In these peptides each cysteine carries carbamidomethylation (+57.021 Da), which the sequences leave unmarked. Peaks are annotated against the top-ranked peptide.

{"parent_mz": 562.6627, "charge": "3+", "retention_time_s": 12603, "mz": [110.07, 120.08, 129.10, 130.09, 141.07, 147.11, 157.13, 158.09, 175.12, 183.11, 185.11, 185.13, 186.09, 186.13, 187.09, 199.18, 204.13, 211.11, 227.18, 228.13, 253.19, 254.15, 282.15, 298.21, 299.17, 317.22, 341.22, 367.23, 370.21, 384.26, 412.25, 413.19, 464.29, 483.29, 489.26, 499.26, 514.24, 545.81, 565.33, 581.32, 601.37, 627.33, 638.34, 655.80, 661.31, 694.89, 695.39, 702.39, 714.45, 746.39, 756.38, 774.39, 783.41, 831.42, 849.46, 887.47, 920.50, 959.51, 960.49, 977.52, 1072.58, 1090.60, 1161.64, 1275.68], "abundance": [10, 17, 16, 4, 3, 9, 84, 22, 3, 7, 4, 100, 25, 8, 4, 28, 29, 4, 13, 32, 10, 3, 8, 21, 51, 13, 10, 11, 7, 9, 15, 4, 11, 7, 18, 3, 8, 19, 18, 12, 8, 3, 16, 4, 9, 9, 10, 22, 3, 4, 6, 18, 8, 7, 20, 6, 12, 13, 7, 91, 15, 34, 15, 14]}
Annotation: 147.11 y1 +K, 204.13 y2 +G, 317.22 y3 +L, 464.29 y4 +F, 565.33 y5 +T, 702.39 y6 +H, 849.46 y7 +F, 920.50 y8 +A, 977.52 y9 +G, 489.26 y9 2+, 1090.60 y10 +L, 545.81 y10 2+, 1161.64 y11 +A, 581.32 y11 2+, 1275.68 y12 +N, 638.34 y12 2+, 694.89 y13 2+ +L, 185.13 b2 +IA, 298.21 b3 +I, 129.10 y1-H2O, 130.09 y1-NH3, 959.51 y9-H2O, 960.49 y9-NH3, 157.13 a2, 158.09 internal-NA-CO, 186.09 internal-NA, 199.18 internal-IL-CO, 227.18 internal-IL, 228.13 internal-LN, 299.17 internal-LNA, 341.22 internal-ILN, 412.25 internal-AILN, 413.19 internal-GAFH, 110.07 immonium H, 120.08 immonium F, 695.39 y13 2+ M+1
Candidate peptides:
#1 IAILNALGAFHTFLGK [confident, 99%]
Formula: C81H128N20O19
Calculated mass: 1684.9665 Da
Precursor mass error: -0.1 ppm
Explained intensity: 82%
Bond coverage: 14 of 15
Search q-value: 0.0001
Precursor neutral mass: 1684.966 Da
Stretches of unproven order: I1-A2

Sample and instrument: Digestion of the proteins employed trypsin. The mass spectrometer used for acquisition was Q Exactive.